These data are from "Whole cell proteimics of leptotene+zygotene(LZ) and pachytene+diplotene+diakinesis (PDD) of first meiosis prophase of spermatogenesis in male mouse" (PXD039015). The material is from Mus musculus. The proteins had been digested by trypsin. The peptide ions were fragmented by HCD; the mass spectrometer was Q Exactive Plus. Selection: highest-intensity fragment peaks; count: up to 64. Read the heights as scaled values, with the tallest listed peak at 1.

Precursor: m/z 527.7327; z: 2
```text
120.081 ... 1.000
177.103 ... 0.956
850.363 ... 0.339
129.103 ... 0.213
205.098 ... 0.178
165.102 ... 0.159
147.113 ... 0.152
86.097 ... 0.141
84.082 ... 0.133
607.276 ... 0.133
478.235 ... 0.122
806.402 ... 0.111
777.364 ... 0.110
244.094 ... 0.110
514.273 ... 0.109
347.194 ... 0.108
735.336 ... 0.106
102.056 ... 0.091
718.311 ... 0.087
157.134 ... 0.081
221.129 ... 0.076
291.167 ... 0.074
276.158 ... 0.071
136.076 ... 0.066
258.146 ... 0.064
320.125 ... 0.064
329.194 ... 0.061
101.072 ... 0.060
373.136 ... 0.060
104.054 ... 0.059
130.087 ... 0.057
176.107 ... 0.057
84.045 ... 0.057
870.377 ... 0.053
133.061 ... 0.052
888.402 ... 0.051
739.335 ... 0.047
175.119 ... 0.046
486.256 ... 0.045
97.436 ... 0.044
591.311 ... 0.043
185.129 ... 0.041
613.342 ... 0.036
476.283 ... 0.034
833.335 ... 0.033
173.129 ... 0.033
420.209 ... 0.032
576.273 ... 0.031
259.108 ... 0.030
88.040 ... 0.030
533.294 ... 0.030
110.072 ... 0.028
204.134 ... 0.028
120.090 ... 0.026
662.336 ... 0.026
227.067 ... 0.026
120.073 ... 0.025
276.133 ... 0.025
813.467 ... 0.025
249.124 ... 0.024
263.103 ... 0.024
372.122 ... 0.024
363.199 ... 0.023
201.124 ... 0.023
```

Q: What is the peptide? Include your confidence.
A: GFDQEMAEK - 0.99

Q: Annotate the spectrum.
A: F immonium 120.081, a2 177.103, y7 850.363, y1-H2O 129.103, b2 205.098, y1 147.113, K-NH3 immonium 84.082, y5 607.276, y4 478.235, int(DQ) 244.094, y3 347.194, y6 735.336, E immonium 102.056, y6-NH3 718.311, y2 276.158, y2-H2O 258.146, b3 320.125, Q immonium 101.072, int(DQE) 373.136, M immonium 104.054, y1-NH3 130.087, E-H2O immonium 84.045, y7-NH3 833.335, D immonium 88.040, int(FD) 263.103

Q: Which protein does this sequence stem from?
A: Thioredoxin reductase 3 (Txnrd3, Q99MD6), residues 380 to 388.